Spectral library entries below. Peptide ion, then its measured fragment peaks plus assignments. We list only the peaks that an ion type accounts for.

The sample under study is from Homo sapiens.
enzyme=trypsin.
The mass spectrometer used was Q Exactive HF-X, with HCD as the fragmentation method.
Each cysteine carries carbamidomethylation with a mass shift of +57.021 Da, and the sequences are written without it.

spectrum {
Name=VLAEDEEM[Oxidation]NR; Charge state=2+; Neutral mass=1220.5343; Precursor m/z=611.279
173.094 [9][internal-AE-CO] 175.120 [30][y1] 185.130 [8][internal-LA]
185.166 [100][a2] 201.088 [11][internal-AE] 213.161 [71][b2]
245.081 [6][internal-ED] 284.200 [12][b3] 565.249 [7][y4]
676.290 [8][y5-H2O] 694.288 [10][y5] 745.320 [9][y6-CH4SO]
809.320 [26][y6] 874.363 [8][y7-CH4SO] 938.364 [19][y7]
945.403 [27][y8-CH4SO] 1009.399 [40][y8]
}
Posterior probability: 99%

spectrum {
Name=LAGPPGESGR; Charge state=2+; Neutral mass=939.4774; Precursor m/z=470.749
102.055 [1][immonium E] 127.088 [42][internal-GP-CO] 155.083 [34][internal-GP]
157.134 [28][a2] 175.120 [3][y1] 185.130 [20][b2]
232.140 [2][y2] 242.151 [6][b3] 252.135 [1][internal-GPP]
301.650 [19][y6++] 319.174 [6][y3] 339.204 [2][b4]
350.176 [78][y7++] 378.687 [7][y8++] 448.214 [2][y4]
505.240 [14][y5] 602.293 [100][y6] 699.344 [11][y7]
756.368 [45][y8] 827.407 [19][y9]
}
Posterior probability: 99%

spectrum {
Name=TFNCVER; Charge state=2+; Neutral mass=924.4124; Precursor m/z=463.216
102.055 [3][immonium E] 120.082 [28][immonium F] 133.044 [2][immonium C(cam)]
157.110 [2][y1-H2O] 175.120 [17][y1] 221.130 [100][a2]
249.125 [10][b2] 262.121 [3][internal-FN] 275.082 [6][internal-NC]
304.164 [7][y2] 403.231 [8][y3] 563.262 [14][y4]
660.283 [12][y5-NH3] 677.307 [76][y5] 807.347 [3][y6-NH3]
824.372 [9][y6]
}
Posterior probability: 99%

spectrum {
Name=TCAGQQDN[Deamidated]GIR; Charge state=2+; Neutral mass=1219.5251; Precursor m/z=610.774
101.072 [15][immonium Q] 129.067 [19][internal-AG] 133.044 [7][immonium C(cam)]
175.120 [22][y1] 186.088 [5][internal-GQ] 204.082 [11][internal-CA-CO]
229.130 [5][internal-QQ-CO] 232.076 [11][internal-CA] 234.092 [29][a2]
257.126 [21][internal-QQ] 262.087 [96][b2] 288.204 [4][y2]
289.097 [6][internal-CAG] 315.114 [5][b3-H2O] 333.125 [20][b3]
345.226 [93][y3] 390.146 [6][b4] 417.158 [4][internal-CAGQ]
442.244 [5][y4-H2O] 460.254 [63][y4] 518.205 [4][b5]
551.738 [4][y10-NH3++] 557.268 [5][y5-H2O] 560.252 [8][y10++]
575.282 [38][y5] 686.316 [9][y6-NH3] 703.342 [37][y6]
814.368 [6][y7-NH3] 831.406 [13][y7] 871.401 [9][y8-NH3]
888.423 [65][y8] 942.435 [10][y9-NH3] 959.460 [100][y9]
}
Posterior probability: 99%